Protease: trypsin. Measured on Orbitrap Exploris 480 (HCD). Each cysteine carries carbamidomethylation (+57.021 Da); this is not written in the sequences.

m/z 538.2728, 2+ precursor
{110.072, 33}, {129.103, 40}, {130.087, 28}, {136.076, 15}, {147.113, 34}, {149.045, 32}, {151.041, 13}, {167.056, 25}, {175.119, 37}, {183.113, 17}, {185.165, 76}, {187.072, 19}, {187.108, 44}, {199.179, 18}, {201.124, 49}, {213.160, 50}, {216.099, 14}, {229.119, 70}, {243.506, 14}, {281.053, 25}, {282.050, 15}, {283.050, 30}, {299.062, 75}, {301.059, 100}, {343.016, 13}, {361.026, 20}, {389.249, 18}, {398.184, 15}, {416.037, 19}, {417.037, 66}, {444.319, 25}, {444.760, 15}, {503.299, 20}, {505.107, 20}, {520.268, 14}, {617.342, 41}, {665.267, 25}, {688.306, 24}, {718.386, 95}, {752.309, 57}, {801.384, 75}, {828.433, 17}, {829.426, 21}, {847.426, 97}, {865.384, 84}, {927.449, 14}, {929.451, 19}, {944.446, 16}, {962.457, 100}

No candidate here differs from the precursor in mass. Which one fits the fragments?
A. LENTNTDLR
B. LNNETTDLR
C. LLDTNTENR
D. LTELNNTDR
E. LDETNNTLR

E, peptide LDETNNTLR.

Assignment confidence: confident, 99%
Ions assigned:
y8 962.457
y7 847.426
y6 718.386
b2 229.119
a2 201.124
y5 617.342
y1 175.119
y7-H2O 829.426
y4 503.299
y3 389.249
y8-H2O 944.446